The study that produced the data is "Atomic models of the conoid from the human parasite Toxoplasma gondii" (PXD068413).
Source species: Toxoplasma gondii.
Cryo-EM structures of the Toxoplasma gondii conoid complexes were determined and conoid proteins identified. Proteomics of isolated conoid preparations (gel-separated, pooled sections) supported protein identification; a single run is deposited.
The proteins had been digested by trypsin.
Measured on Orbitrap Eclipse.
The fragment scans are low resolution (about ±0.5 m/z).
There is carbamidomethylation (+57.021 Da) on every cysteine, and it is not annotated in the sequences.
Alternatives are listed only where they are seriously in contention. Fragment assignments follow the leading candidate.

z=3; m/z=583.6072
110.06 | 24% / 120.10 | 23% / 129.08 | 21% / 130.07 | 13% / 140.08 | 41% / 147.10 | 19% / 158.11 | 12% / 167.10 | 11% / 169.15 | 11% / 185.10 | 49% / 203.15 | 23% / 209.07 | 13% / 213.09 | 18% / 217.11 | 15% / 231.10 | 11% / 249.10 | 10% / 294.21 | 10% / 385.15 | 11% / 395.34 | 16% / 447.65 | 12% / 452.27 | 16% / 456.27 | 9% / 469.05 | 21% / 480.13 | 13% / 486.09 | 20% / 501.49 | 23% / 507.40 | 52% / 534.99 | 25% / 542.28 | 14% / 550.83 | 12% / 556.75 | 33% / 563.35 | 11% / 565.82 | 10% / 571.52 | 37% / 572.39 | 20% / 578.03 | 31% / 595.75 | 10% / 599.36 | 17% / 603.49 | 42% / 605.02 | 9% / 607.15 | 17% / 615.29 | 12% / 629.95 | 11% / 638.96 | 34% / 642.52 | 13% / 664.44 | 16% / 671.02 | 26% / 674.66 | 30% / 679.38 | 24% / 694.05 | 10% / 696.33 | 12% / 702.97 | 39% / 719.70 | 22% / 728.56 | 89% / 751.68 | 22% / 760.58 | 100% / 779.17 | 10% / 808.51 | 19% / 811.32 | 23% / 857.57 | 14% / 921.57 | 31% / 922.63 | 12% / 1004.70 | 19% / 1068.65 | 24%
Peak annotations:
| m/z | ion |
|---|---|
| 147.10 | y1 +K |
| 294.21 | y2 +F |
| 395.34 | y3 +T |
| 542.28 | y4 +M(ox) |
| 679.38 | y5 +H |
| 808.51 | y6 +E |
| 921.57 | y7 +L |
| 1068.65 | y8 +F |
| 603.49 | y9²⁺ +H |
| 638.96 | y10²⁺ +A |
| 674.66 | y11²⁺ +A |
| 702.97 | y12²⁺ +G |
| 507.40 | y13³⁺ +N |
| 231.10 | b2 +ET |
| 728.56 | b13²⁺ |
| 213.09 | b2-H2O |
| 385.15 | b4-NH3 |
| 456.27 | b5-NH3 |
| 203.15 | a2 |
| 578.03 | prec-H2O³⁺ |
| 110.06 | imm(H) |
| 120.10 | imm(F) |
| 922.63 | y7 13C |
Putative IDs:
#1 ETNGAAHFLEHM(ox)TFK: very high, 99%
Theoretical neutral mass: 1747.7988 Da | Error: +0.6 ppm | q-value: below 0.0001 | Protein's organism: Toxoplasma gondii | Measured neutral mass: 1747.800 Da